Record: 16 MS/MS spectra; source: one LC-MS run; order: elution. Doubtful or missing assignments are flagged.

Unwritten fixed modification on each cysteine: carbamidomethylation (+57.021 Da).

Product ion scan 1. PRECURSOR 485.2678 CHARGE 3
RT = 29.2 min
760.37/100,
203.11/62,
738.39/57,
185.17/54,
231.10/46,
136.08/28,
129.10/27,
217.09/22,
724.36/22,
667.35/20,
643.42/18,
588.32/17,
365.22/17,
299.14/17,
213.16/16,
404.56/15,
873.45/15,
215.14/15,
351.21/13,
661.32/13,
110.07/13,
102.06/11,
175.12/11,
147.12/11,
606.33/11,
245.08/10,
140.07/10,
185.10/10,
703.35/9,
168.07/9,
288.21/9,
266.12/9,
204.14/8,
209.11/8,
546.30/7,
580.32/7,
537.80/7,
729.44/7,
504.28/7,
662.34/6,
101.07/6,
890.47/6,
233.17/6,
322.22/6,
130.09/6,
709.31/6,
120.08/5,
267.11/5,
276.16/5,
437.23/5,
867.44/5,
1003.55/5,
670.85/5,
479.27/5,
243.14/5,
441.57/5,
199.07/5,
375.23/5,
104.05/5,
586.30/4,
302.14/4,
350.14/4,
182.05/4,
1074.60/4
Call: IEHALTKDEELR
Probability correct: 0.90
Chemical formula: C62H104N18O22; Precursor mass error: +16.7 ppm; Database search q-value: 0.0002
Ions assigned:
mz,ion
175.12,y1
288.21,y2
546.30,y4
661.32,y5
890.47,y7
1003.55,y8
1074.60,y9
537.80,y9^2
606.33,y10^2
404.56,y10^3
670.85,y11^2
243.14,b2
662.34,y11-17^2
215.14,a2
102.06,immonium E
110.07,immonium H

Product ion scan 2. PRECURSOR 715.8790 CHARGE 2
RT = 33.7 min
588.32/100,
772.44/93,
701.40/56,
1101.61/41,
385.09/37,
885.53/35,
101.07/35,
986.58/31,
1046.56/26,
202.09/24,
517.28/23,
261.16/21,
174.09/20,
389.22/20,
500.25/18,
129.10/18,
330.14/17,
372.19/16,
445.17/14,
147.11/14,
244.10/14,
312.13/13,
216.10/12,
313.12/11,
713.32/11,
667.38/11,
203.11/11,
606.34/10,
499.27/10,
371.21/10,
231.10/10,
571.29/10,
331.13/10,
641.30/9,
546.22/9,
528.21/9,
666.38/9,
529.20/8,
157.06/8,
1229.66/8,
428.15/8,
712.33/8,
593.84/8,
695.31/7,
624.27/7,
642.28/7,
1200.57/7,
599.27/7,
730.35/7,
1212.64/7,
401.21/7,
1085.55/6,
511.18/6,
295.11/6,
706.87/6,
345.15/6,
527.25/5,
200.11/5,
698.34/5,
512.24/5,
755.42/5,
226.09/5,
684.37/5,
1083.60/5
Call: NSQDTLAIAQQNK
Probability correct: 0.99
Chemical formula: C58H99N19O23; Precursor mass error: +19.1 ppm; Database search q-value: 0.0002
Ions assigned:
mz,ion
147.11,y1
261.16,y2
389.22,y3
517.28,y4
588.32,y5
701.40,y6
772.44,y7
885.53,y8
986.58,y9
1101.61,y10
1229.66,y11
202.09,b2
330.14,b3
445.17,b4
546.22,b5
730.35,b7
129.10,y1-18
371.21,y3-18
372.19,y3-17
499.27,y4-18
500.25,y4-17
571.29,y5-17
684.37,y6-17
755.42,y7-17
1083.60,y10-18
1212.64,y11-17
606.34,y11-18^2
313.12,b3-17
428.15,b4-17
528.21,b5-18
529.20,b5-17
641.30,b6-18
642.28,b6-17
712.33,b7-18
713.32,b7-17
174.09,a2
706.87,prec-18^2
200.11,int(AQ)
216.10,int(SQ)
244.10,int(QD)
331.13,int(SQD)
345.15,int(QDT)
401.21,int(DTLA)
101.07,immonium Q

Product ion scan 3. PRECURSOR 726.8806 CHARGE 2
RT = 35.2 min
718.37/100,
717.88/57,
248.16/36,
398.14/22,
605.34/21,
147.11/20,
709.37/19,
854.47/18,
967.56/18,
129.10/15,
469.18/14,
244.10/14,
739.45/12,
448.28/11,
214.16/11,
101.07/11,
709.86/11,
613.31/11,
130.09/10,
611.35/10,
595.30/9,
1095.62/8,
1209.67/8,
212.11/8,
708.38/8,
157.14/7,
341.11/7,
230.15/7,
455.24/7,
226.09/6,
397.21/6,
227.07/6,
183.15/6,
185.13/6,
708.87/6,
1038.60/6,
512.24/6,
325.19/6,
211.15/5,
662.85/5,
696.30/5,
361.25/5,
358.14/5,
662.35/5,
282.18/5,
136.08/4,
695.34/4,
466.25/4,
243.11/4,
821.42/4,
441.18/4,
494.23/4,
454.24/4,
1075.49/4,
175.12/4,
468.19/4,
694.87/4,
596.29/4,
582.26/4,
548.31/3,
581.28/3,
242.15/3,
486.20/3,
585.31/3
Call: QDNGALDKYSITK
Probability correct: 0.99
Chemical formula: C62H101N17O23; Precursor mass error: +14.5 ppm; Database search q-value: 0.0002
Ions assigned:
mz,ion
147.11,y1
248.16,y2
361.25,y3
448.28,y4
611.35,y5
739.45,y6
854.47,y7
967.56,y8
1038.60,y9
1095.62,y10
548.31,y10^2
1209.67,y11
605.34,y11^2
662.85,y12^2
244.10,b2
358.14,b3
486.20,b5
129.10,y1-18
130.09,y1-17
230.15,y2-18
226.09,b2-18
227.07,b2-17
341.11,b3-17
398.14,b4-17
468.19,b5-18
469.18,b5-17
581.28,b6-18
582.26,b6-17
696.30,b7-18
1075.49,b10-17
101.07,a1
717.88,prec-18^2
718.37,prec-17^2
157.14,int(AL-28)
185.13,int(AL)
242.15,int(GAL)
243.11,int(NGA)
494.23,int(DKYS)
136.08,immonium Y

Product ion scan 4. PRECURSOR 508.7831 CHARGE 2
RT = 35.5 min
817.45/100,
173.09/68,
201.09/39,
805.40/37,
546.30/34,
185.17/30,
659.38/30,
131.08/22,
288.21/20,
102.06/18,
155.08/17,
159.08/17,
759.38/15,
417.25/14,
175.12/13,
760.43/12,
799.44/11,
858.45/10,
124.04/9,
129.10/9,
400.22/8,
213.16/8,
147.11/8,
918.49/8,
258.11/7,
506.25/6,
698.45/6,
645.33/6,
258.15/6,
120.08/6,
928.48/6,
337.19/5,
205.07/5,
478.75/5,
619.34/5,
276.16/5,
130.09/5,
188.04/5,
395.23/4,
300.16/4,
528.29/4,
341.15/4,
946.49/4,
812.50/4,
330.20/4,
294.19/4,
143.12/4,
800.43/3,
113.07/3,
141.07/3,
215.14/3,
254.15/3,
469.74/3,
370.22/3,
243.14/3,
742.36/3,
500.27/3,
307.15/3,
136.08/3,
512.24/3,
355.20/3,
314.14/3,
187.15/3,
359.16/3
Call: GM(+15.99)NPVILEK
Probability correct: 0.90
Chemical formula: C44H77N11O14S; Precursor mass error: +14.2 ppm; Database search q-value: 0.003
Ions assigned:
mz,ion
147.11,y1
276.16,y2
698.45,y6
812.50,y7
205.07,b2
129.10,y1-18
130.09,y1-17
258.15,y2-18
141.07,b2-64
500.27,prec-17^2
102.06,immonium E
Another precursor seems to contribute: SAVNSYTFK (2+), giving b2 159.08, y2 294.19, y3 395.23, y5 645.33, y6 759.38, y7 858.45

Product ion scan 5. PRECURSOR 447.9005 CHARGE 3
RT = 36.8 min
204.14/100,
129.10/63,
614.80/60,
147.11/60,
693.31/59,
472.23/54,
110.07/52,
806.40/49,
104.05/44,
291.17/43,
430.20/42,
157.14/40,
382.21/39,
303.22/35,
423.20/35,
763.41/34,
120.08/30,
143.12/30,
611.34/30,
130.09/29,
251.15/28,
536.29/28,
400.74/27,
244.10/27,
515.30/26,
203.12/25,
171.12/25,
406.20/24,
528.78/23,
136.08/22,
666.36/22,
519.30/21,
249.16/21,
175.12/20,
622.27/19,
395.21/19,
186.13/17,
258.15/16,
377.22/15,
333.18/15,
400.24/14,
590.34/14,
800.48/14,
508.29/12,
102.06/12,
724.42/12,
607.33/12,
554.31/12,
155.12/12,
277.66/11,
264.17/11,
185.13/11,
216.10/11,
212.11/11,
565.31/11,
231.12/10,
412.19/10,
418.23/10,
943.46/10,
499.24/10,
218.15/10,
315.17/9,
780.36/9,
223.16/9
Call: LGDIHLATDDGSK
Probability correct: 0.98
Chemical formula: C56H92N16O22; Precursor mass error: +16.7 ppm; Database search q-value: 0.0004
Ions assigned:
mz,ion
147.11,y1
291.17,y3
406.20,y4
622.27,y6
693.31,y7
806.40,y8
943.46,y9
472.23,y9^2
528.78,y10^2
614.80,y12^2
171.12,b2
536.29,b5
129.10,y1-18
130.09,y1-17
143.12,a2
508.29,a5
423.20,int(GDIH)
110.07,immonium H

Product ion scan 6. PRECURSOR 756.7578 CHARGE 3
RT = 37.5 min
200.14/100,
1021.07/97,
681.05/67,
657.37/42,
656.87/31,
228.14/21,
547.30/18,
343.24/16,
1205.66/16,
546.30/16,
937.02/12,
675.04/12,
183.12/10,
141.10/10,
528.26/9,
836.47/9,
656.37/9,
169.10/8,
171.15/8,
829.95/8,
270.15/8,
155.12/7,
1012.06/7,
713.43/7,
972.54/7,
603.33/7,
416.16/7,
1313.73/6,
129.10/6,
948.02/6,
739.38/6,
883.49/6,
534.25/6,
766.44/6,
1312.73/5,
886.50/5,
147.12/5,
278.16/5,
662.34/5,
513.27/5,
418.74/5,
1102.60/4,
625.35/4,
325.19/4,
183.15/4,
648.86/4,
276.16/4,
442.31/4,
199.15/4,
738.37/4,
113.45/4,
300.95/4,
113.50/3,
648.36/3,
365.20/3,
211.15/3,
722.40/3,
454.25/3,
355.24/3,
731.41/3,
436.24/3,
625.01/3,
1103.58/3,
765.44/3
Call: NIPATITSHKPGYLIKEEEK
Probability correct: 0.90
Chemical formula: C102H166N26O32; Precursor mass error: +15.6 ppm; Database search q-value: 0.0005
Ions assigned:
mz,ion
147.12,y1
276.16,y2
534.25,y4
662.34,y5
1205.66,y10
603.33,y10^2
829.95,y14^2
886.50,y15^2
937.02,y16^2
972.54,y17^2
1021.07,y18^2
681.05,y18^3
228.14,b2
325.19,b3
129.10,y1-18
546.30,y9-17^2
1012.06,y18-18^2
200.14,a2
141.10,int(PA-28)
169.10,int(PA)
183.15,int(IP-28)
211.15,int(IP)
270.15,int(PAT)
454.25,int(TSHK)

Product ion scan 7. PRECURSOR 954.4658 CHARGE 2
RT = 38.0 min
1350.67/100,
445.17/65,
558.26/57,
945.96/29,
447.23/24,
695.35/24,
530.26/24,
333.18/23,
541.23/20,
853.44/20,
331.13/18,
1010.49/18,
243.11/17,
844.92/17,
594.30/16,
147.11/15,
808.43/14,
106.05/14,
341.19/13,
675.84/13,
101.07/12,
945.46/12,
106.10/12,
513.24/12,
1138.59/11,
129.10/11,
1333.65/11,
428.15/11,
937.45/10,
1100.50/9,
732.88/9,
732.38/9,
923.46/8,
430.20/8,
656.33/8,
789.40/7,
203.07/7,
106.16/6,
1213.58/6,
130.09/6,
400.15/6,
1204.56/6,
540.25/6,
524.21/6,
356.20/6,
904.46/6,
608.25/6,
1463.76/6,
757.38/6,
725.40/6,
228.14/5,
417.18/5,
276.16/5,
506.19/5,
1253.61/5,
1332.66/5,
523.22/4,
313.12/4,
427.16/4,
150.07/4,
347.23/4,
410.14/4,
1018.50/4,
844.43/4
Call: SDQNLPDKSDITFNGEK
Probability correct: 0.99
Chemical formula: C80H126N22O32; Precursor mass error: +13.7 ppm; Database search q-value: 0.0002
Ions assigned:
mz,ion
147.11,y1
276.16,y2
333.18,y3
447.23,y4
594.30,y5
695.35,y6
808.43,y7
923.46,y8
1010.49,y9
1138.59,y10
1253.61,y11
1350.67,y12
675.84,y12^2
1463.76,y13
732.38,y13^2
789.40,y14^2
853.44,y15^2
203.07,b2
331.13,b3
445.17,b4
558.26,b5
1100.50,b10
1213.58,b11
129.10,y1-18
130.09,y1-17
430.20,y4-17
1332.66,y12-18
1333.65,y12-17
844.43,y15-18^2
844.92,y15-17^2
313.12,b3-18
427.16,b4-18
428.15,b4-17
540.25,b5-18
541.23,b5-17
417.18,a4
530.26,a5
945.46,prec-18^2
945.96,prec-17^2
228.14,int(NL)
243.11,int(QN)
341.19,int(PDK)
356.20,int(QNL)
656.33,int(PDKSDI)
101.07,immonium Q
732.88,y13^2+i

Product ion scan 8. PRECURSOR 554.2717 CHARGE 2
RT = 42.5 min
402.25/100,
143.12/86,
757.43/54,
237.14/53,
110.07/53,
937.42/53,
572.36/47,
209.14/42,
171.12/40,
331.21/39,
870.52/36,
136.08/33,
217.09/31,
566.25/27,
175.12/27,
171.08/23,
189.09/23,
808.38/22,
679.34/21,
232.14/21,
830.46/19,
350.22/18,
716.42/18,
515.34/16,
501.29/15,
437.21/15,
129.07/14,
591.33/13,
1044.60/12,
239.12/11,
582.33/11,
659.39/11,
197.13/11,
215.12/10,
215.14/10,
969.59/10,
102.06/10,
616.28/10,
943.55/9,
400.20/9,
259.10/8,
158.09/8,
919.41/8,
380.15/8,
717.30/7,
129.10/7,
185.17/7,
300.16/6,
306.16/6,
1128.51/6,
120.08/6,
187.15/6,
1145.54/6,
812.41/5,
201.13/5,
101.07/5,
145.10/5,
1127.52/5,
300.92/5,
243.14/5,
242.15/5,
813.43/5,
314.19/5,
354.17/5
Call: AVEEIEMMR
Probability correct: 0.99
Chemical formula: C45H78N12O16S2; Precursor mass error: +17.0 ppm; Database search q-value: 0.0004
Ions assigned:
mz,ion
175.12,y1
306.16,y2
437.21,y3
566.25,y4
679.34,y5
808.38,y6
937.42,y7
171.12,b2
300.16,b3
158.09,y1-17
919.41,y7-18
143.12,a2
102.06,immonium E
Another precursor seems to contribute: TDYVHTLNGSGLAVGR (3+), giving b2 217.09, y2 232.14, y3 331.21, b3 380.15, y4 402.25, y5 515.34, y6 572.36, b5 616.28, y7 659.39, y8 716.42, y9 830.46, y10 943.55, y11 1044.60, b11 1145.54

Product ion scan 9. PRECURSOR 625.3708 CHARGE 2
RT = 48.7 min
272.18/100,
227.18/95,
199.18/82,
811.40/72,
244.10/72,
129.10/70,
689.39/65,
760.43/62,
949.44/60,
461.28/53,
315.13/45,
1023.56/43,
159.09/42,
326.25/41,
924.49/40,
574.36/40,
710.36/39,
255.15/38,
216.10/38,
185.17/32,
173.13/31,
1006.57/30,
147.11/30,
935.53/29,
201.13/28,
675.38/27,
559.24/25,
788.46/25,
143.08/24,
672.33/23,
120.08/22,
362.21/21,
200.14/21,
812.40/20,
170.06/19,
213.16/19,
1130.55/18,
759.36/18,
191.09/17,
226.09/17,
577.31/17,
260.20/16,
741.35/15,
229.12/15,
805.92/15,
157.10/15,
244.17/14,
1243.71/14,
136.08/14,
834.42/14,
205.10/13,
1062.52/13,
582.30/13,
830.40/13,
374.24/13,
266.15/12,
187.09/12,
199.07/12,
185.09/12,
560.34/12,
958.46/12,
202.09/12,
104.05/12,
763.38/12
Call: LIVITGASSGFGK
Probability correct: 0.99
Chemical formula: C57H96N14O17; Precursor mass error: +15.4 ppm; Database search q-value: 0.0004
Ions assigned:
mz,ion
147.11,y1
582.30,y6
710.36,y8
811.40,y9
924.49,y10
1023.56,y11
227.18,b2
326.25,b3
129.10,y1-18
199.18,a2
216.10,int(GAS)
120.08,immonium F
Another precursor seems to contribute: KDEADLSAQTAKPSVSLADLSNLK (4+), giving y2 260.20, y3 374.24, y4 461.28, b5 559.24, y5 574.36, b6 672.33, y6 689.39, b7 759.36, y7 760.43, b8 830.40, b9 958.46, b11 1130.55, y12 1243.71

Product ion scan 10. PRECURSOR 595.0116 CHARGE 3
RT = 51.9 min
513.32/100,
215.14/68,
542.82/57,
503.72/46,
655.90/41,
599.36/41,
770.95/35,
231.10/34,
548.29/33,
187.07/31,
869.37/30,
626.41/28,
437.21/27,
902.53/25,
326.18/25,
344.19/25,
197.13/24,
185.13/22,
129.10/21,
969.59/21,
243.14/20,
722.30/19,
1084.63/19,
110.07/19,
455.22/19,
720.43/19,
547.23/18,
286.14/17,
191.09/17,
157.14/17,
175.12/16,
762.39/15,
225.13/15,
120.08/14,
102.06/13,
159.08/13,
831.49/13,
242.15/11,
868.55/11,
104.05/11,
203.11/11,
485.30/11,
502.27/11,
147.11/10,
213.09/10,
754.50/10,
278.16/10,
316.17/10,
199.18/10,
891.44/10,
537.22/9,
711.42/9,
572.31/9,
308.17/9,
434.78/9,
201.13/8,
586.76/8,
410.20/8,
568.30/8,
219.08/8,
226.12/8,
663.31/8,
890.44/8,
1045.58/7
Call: ELTELISENKLPQLR
Probability correct: 0.99
Chemical formula: C78H135N21O26; Precursor mass error: +13.6 ppm; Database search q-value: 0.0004
Ions assigned:
mz,ion
175.12,y1
513.32,y4
626.41,y5
754.50,y6
868.55,y7
434.78,y7^2
1084.63,y9
542.82,y9^2
599.36,y10^2
655.90,y11^2
720.43,y12^2
770.95,y13^2
243.14,b2
344.19,b3
711.42,y12-18^2
225.13,b2-18
326.18,b3-18
455.22,b4-18
568.30,b5-18
102.06,a1
215.14,a2
201.13,int(IS)
203.11,int(TE-28)
213.09,int(TE-18)
226.12,int(PQ)
231.10,int(TE)
242.15,int(QL)

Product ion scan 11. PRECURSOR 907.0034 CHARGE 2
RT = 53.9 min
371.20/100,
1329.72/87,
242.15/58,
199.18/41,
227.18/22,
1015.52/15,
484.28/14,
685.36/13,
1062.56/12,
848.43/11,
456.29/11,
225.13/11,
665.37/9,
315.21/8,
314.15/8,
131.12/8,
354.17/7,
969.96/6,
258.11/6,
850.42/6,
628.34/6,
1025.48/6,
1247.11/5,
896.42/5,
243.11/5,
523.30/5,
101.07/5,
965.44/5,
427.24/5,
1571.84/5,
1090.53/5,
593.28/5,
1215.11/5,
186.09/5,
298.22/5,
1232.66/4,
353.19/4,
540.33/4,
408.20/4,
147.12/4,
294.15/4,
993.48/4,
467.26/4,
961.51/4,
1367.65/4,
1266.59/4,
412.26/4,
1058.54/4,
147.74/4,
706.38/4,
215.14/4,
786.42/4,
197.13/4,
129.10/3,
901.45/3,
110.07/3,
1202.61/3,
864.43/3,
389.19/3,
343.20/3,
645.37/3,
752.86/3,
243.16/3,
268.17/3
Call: LQEIPGITIYGPTDPAK
Probability correct: 0.99
Chemical formula: C83H133N19O26; Precursor mass error: +14.0 ppm; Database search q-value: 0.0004
Ions assigned:
mz,ion
147.12,y1
315.21,y3
628.34,y6
685.36,y7
848.43,y8
961.51,y9
1062.56,y10
1232.66,y12
1329.72,y13
665.37,y13^2
242.15,b2
371.20,b3
484.28,b4
129.10,y1-18
225.13,b2-17
353.19,b3-18
354.17,b3-17
467.26,b4-17
343.20,a3
456.29,a4
197.13,int(IT-18)
215.14,int(IT)
258.11,int(QE)
268.17,int(IPG)
645.37,int(PGITIY)
101.07,immonium Q

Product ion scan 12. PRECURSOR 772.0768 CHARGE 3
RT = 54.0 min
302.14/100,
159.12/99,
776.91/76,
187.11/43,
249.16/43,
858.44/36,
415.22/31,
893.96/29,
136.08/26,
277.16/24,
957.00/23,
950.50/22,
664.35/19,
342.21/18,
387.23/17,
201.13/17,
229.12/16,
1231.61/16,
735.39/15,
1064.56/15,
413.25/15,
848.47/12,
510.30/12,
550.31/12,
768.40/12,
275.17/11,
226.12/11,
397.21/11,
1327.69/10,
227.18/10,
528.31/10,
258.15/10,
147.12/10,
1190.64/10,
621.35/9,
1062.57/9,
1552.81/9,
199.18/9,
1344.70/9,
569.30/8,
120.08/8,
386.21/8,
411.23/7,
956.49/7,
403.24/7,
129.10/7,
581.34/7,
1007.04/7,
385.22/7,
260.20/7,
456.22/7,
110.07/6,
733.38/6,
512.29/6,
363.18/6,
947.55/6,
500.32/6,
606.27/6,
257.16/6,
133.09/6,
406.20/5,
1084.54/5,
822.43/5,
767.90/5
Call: SVDLLAYPQHQDVLNAFQQK
Probability correct: 0.99
Chemical formula: C104H160N28O32; Precursor mass error: +14.3 ppm; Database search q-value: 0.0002
Ions assigned:
mz,ion
147.12,y1
275.17,y2
403.24,y3
550.31,y4
621.35,y5
735.39,y6
848.47,y7
947.55,y8
1062.57,y9
1190.64,y10
1327.69,y11
664.35,y11^2
1552.81,y13
776.91,y13^2
858.44,y14^2
893.96,y15^2
950.50,y16^2
1007.04,y17^2
1064.56,y18^2
187.11,b2
302.14,b3
415.22,b4
528.31,b5
956.49,b17^2
129.10,y1-18
257.16,y2-18
258.15,y2-17
385.22,y3-18
386.21,y3-17
767.90,y13-18^2
768.40,y13-17^2
397.21,b4-18
510.30,b5-18
581.34,b6-18
159.12,a2
387.23,a4
199.18,int(LL-28)
201.13,int(DL-28)
226.12,int(PQ)
227.18,int(LL)
229.12,int(DL)
342.21,int(DLL)
363.18,int(PQH)
413.25,int(DLLA)
606.27,int(PQHQD)
110.07,immonium H
120.08,immonium F
136.08,immonium Y

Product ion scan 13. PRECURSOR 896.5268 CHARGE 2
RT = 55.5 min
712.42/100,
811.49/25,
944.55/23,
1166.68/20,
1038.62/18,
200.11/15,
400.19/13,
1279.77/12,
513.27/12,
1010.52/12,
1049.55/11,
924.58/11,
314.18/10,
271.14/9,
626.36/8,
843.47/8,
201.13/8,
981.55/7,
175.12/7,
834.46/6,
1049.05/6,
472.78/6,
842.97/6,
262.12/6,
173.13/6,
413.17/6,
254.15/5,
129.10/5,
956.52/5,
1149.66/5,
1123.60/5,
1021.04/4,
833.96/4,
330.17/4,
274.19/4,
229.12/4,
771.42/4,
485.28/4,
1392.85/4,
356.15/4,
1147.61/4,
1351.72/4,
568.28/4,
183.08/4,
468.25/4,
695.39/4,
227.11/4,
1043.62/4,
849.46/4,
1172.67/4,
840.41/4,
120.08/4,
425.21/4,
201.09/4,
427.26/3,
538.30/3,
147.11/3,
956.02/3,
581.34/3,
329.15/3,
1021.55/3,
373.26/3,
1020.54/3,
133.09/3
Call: AQAELLQNLVPNQVVR
Probability correct: 0.90
Chemical formula: C78H134N24O24; Precursor mass error: +21.6 ppm; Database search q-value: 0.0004
Ions assigned:
mz,ion
175.12,y1
274.19,y2
373.26,y3
712.42,y6
811.49,y7
924.58,y8
1038.62,y9
1166.68,y10
1279.77,y11
1392.85,y12
200.11,b2
271.14,b3
400.19,b4
513.27,b5
626.36,b6
981.55,b9
695.39,y6-17
1149.66,y10-17
183.08,b2-17
485.28,a5
201.09,int(AE)
314.18,int(AEL)
329.15,int(QAE)
427.26,int(AELL)

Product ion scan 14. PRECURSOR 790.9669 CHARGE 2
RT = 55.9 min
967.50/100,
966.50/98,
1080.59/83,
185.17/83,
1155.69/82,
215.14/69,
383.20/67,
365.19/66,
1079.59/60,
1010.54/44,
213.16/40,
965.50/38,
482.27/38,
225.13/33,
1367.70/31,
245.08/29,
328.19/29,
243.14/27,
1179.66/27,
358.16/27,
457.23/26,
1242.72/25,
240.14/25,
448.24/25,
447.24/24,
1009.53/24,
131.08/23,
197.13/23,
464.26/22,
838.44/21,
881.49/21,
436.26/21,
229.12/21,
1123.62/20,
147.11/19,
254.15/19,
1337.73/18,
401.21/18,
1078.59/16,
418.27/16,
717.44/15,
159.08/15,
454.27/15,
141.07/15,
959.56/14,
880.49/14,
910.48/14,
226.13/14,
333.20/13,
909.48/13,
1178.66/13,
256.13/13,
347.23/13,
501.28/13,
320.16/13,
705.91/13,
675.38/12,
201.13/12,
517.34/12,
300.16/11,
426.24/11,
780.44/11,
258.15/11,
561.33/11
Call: LGPASPVEITLLSQR
Probability correct: 0.90
Chemical formula: C70H121N19O22; Precursor mass error: +16.4 ppm; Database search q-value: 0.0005
Ions assigned:
mz,ion
717.44,y6
959.56,y8
1155.69,y10
1242.72,y11
705.91,y13^2
426.24,b5
Another precursor seems to contribute: VLDEIETFDVASIK (2+), giving y1 147.11, b2 213.16, b3 328.19, y3 347.23, y4 418.27, b4 457.23, y5 517.34, y8 880.49, y9 1009.53

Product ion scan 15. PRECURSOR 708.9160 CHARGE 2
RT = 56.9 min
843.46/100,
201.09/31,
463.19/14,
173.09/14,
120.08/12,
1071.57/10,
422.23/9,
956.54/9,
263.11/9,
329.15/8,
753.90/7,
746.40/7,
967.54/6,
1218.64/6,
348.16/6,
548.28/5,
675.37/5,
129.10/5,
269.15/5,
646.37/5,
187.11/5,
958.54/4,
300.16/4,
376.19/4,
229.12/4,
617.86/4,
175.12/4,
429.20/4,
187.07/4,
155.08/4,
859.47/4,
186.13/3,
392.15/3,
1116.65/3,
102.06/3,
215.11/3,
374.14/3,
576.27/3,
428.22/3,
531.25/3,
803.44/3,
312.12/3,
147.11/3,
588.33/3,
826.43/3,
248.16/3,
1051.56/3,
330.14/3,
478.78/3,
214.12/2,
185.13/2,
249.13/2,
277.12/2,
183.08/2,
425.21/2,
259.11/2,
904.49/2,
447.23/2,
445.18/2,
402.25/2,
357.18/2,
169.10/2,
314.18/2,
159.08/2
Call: KGTLLWLLDETK
Probability correct: 0.55
Alternative assignments: another sequence or form (0.45)
Ions assigned:
mz,ion
147.11,y1
248.16,y2
904.49,y7
186.13,b2
169.10,b2-17

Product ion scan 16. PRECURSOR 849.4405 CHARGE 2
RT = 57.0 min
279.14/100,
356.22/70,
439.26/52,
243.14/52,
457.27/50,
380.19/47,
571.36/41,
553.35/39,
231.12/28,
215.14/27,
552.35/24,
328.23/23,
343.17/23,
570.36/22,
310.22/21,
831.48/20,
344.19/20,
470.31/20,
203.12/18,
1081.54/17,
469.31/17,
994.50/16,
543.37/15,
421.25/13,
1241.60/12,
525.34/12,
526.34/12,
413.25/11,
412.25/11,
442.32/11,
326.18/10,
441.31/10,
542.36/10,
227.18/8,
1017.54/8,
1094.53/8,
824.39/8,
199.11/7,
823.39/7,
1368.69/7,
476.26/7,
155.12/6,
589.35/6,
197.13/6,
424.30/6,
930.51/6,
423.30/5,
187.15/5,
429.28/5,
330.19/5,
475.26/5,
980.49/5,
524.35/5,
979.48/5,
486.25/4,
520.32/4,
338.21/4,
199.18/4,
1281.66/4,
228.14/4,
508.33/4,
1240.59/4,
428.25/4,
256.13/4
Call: VMVSSISPDFDLM(+15.99)IK
Probability correct: 0.90
Chemical formula: C75H124N16O24S2; Precursor mass error: +14.6 ppm; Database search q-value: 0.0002
Ions assigned:
mz,ion
520.32,y4
994.50,y8
1081.54,y9
1281.66,y11
1368.69,y12
231.12,b2
330.19,b3
930.51,y8-64
1017.54,y9-64
203.12,a2
Another precursor seems to contribute: INDIFNGVGMTEMVR (2+), giving b2 228.14, b3 343.17, y7 823.39, y9 979.48, y11 1240.59

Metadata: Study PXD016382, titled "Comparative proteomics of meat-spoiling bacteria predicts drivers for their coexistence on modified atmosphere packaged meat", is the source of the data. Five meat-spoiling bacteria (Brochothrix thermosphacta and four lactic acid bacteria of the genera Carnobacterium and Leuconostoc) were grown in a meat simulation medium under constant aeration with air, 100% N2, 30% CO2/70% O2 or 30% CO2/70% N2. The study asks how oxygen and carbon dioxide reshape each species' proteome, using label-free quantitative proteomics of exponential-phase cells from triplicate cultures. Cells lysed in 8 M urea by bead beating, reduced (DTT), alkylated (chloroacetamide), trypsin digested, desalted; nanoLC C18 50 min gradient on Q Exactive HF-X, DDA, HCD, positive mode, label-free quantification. Experimental condition: material: bacterial cells; medium: meat simulation medium; time: exponential growth phase. The sample was digested using trypsin. Fragment spectra were generated by HCD and measured on Q Exactive HF-X.